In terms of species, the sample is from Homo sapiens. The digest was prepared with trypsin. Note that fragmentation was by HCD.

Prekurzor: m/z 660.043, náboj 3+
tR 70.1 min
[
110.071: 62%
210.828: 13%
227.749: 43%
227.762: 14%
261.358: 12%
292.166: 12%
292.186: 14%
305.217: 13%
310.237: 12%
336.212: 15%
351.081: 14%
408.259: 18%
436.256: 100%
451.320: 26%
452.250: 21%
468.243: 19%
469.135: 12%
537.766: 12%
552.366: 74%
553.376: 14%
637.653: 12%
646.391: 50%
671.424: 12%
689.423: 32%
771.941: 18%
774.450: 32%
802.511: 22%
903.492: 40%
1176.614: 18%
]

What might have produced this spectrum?
(+304.21)-MPLQELC(+57.02)LHTK(+304.21)
Confidence: near certain
Could also be: n/a

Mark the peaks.
immonium H 110.071, intact tag 305.217, y3-H2O++ 336.212, a1+ 408.259, b1+ 436.256, y1+ 451.320, int(PLQE) 468.243, y2+ 552.366, b3+ 646.391, y3+ 689.423, y10++ 771.941, b4+ 774.450, y4+ 802.511, b5+ 903.492, b7+ 1176.614

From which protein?
3'-5' RNA helicase YTHDC2 (YTHDC2, Q9H6S0), residues 771 to 781.